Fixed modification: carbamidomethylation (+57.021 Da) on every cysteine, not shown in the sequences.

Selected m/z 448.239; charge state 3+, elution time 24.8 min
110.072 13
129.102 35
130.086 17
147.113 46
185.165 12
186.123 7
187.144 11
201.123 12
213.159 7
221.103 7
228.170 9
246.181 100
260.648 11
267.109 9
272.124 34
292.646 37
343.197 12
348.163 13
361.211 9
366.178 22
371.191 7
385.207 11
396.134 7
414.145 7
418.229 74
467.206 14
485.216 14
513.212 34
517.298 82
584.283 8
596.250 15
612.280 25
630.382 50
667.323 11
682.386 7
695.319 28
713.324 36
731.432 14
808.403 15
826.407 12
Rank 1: VEHM[+15.9949]VTLVGDVK
Estimated probability: 0.99
Theoretical neutral mass: 1341.6962 Da
Backbone bonds with an ion: 9 of 11
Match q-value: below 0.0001
Protein: Ribose-phosphate pyrophosphokinase 1 (SMACR_01739, A0A8S9A267)
Organism: Sordaria macrospora
Measured neutral mass: 1341.695 Da
Assignments: imm H = 110.072, y1-H2O = 129.102, y1-NH3 = 130.086, y1 = 147.113, internal LV-CO = 185.165, a2 = 201.123, internal LV = 213.159, y2-H2O = 228.170, y2 = 246.181, internal EH = 267.109, internal VGD = 272.124, y3-H2O = 343.197, b3-H2O = 348.163, y3 = 361.211, b3 = 366.178, internal VGDV = 371.191, internal LVGD = 385.207, internal EHM[+15.9949]-H2O = 396.134, internal EHM[+15.9949] = 414.145, y4 = 418.229, a4 = 485.216, b4 = 513.212, y5 = 517.298, a5 = 584.283, b5 = 612.280, y6 = 630.382, b6-H2O = 695.319, b6 = 713.324, y7 = 731.432, b7-H2O = 808.403, b7 = 826.407

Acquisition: Origin (species): Sordaria macrospora. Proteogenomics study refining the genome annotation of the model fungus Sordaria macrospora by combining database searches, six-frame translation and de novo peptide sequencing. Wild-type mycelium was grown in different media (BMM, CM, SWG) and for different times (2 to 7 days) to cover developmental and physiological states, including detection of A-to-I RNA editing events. Recorded for this sample: strain: R19027 (wild type); genotype: wild type; genome: PRJNA391581; material: mycelium; time: 7 days; medium: BMM liquid medium; method: trypsin digestion, pH 8. Protein digestion was performed with trypsin.